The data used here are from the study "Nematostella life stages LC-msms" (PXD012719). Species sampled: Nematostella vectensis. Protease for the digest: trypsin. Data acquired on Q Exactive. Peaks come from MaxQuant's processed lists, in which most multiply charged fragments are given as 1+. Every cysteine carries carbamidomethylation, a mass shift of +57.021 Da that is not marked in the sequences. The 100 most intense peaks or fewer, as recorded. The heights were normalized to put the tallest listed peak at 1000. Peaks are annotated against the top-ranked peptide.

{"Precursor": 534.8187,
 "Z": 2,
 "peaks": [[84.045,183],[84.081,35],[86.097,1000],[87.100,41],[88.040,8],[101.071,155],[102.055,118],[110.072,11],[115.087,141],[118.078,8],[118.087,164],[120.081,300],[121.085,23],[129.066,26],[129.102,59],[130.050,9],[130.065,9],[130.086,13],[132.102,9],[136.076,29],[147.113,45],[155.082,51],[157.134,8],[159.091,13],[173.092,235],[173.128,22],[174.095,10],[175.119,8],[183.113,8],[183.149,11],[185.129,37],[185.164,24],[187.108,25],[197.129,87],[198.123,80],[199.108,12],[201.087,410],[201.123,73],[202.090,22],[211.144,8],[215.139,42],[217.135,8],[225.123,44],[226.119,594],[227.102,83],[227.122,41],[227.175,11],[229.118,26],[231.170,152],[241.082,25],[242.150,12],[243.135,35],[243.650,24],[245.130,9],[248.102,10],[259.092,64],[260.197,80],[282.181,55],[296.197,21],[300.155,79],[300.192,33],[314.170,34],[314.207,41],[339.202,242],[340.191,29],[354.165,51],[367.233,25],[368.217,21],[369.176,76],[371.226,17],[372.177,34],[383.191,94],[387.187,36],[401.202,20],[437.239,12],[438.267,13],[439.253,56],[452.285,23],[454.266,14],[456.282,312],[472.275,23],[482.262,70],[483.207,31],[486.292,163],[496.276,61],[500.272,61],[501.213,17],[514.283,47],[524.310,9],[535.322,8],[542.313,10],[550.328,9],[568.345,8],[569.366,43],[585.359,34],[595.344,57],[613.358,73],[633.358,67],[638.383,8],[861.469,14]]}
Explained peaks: 84.05: imm(E-18), 86.10: imm(L/I), 87.10: imm(L/I) iso1, 101.07: imm(Q), 102.06: imm(E), 118.09: y1, 173.09: a2, 173.13: int(SL-28), 174.10: a2 iso1, 183.11: int(SL-18), 183.15: int(LP-28), 187.11: int(VS), 198.12: int(PQ-28), 201.09: b2, 201.12: int(SL), 202.09: b2 iso1, 211.14: int(LP), 226.12: int(PQ), 227.12: int(PQ) iso1, 227.18: int(LL), 229.12: int(EV), 231.17: y2, 242.15: int(QL), 282.18: int(VSL-18), 296.20: int(SLL-18), 300.16: b3, 300.19: int(VSL), 314.21: int(SLL), 339.20: int(LPQ), 369.18: b4-18, 387.19: b4, 439.25: y4-17, 452.29: int(LLPQ), 456.28: y4, 472.28: a5, 482.26: b5-18, 500.27: b5, 569.37: y5, 585.36: a6, 595.34: b6-18, 613.36: b6
Peptide: AEVSLLPQLV
Est. probability: 99%
Modified residues: none
Elemental formula: C49H85N11O15
Theoretical neutral mass: 1067.6227 Da
Mass error: +0.2 ppm
Intensity explained: 68%
Backbone bonds with an ion: 7 of 9
Source protein: Glycine--tRNA ligase (NEMVEDRAFT_v1g162025, A7RRU7)
Precursor neutral mass: 1067.623 Da